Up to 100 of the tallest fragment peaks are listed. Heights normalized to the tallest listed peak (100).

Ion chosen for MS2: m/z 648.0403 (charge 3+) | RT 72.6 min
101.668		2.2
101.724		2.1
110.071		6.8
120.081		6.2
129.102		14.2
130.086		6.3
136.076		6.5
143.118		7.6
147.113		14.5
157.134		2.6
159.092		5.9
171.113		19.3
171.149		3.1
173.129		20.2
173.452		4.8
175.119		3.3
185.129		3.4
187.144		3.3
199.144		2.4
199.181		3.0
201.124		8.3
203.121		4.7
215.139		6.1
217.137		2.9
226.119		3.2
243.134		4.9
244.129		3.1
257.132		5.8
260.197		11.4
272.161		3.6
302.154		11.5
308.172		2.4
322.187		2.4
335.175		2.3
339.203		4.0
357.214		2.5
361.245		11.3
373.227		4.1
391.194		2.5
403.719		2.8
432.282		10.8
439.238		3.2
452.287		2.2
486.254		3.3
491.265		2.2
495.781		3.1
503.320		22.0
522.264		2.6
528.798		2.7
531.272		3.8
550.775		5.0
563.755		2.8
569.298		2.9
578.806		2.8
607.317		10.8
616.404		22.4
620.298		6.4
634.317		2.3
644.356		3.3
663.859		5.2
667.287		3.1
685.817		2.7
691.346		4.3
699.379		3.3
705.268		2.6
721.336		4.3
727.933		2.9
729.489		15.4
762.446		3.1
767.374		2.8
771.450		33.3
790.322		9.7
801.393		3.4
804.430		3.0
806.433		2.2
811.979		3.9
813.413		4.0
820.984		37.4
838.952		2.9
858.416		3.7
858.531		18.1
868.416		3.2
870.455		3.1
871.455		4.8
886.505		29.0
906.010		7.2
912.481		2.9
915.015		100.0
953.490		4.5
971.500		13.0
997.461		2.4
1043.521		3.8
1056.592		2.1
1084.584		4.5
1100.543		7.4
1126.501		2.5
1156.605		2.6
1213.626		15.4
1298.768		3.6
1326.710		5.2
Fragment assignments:
147.11,y1 +K
260.20,y2 +L
361.25,y3 +T
432.28,y4 +A
503.32,y5 +A
616.40,y6 +I
729.49,y7 +I
858.53,y8 +E
1298.77,y12
727.93,y13²⁺ +R
771.45,y14²⁺ +S
820.98,y15²⁺ +V
886.51,y16²⁺ +M
915.02,y17²⁺ +G
171.11,b2 +IG
302.15,b3 +M
644.36,b6 +VSR
870.46,b8 +PE
971.50,b9 +T
486.25,b9²⁺
1084.58,b10 +I
1213.63,b11 +E
607.32,b11²⁺
1326.71,b12 +I
663.86,b12²⁺
129.10,y1-H2O
130.09,y1-NH3
762.45,y14-H2O²⁺
811.98,y15-H2O²⁺
906.01,y17-H2O²⁺
953.49,b9-H2O
143.12,a2
1056.59,a10
157.13,int(IA-CO)
185.13,int(IA)
187.14,int(TI-CO)
215.14,int(TI)
226.12,int(AAT-H2O)
243.13,int(IE)
244.13,int(AAT)
357.21,int(IAAT)
Best match: IGMVSRPETIEIIAATLK 99%
Modifications: none; Calculated monoisotopic mass: 1941.0969 Da; Precursor error: +1.1 ppm; Intensity explained: 68%; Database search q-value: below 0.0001; Source protein: hydroxymethylpyrimidine kinase (thiD, A0AA86AKT0); Precursor neutral mass: 1941.099 Da
Further peaks fit a co-eluting peptide: AVHTDAVDEHEEMDFAAMLEESFKDSER, charge 5, m/z 648.49; its peaks: y1 175.12, b3 308.17, y3 391.19, y5 634.32, y7 868.42, y8 997.46, y9 1126.50

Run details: Organisms in this study: Sulfurospirillum multivorans and Sulfurospirillum cavolei NBRC 109482. The sample: material: cells; extract: crude extract, short SDS gel cleanup. Proteins were cut into peptides with trypsin. Instrument = Orbitrap Fusion; fragmentation = HCD.